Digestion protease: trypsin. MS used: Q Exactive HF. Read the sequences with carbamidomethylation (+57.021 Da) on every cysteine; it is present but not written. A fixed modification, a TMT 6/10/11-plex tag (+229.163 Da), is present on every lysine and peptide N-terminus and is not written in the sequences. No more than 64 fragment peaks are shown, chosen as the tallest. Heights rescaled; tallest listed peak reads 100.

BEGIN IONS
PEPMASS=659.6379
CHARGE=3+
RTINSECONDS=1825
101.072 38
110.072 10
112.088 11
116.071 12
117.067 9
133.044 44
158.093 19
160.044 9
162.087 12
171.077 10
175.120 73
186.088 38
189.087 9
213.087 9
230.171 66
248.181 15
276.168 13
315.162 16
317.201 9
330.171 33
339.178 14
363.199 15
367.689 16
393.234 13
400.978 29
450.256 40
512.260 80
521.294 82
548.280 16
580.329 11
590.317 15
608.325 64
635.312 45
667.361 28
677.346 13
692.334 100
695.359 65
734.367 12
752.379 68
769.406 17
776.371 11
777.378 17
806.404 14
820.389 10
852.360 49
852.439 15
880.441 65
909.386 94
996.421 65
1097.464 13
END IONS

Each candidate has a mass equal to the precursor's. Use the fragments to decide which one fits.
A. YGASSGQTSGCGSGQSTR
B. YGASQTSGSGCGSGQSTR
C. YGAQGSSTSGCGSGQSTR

A, i.e. YGASSGQTSGCGSGQSTR.

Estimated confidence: 99%
Peak assignments:
692.33: y7
909.39: y9
521.29: b3
175.12: y1
752.38: b6
230.17: cleaved tag
880.44: b7
996.42: y10
695.36: b5
608.33: b4
852.36: y8
635.31: y6
133.04: imm. C(cam)
450.26: b2
101.07: imm. Q
186.09: int(GQ)
667.36: a5
158.09: y1-17
548.28: y5
852.44: a7
363.20: y3
590.32: b4-18
393.23: b1
1097.46: y11
677.35: b5-18
276.17: y2
734.37: b6-18
580.33: a4
112.09: imm. R-17
171.08: int(TS-18)
189.09: int(TS)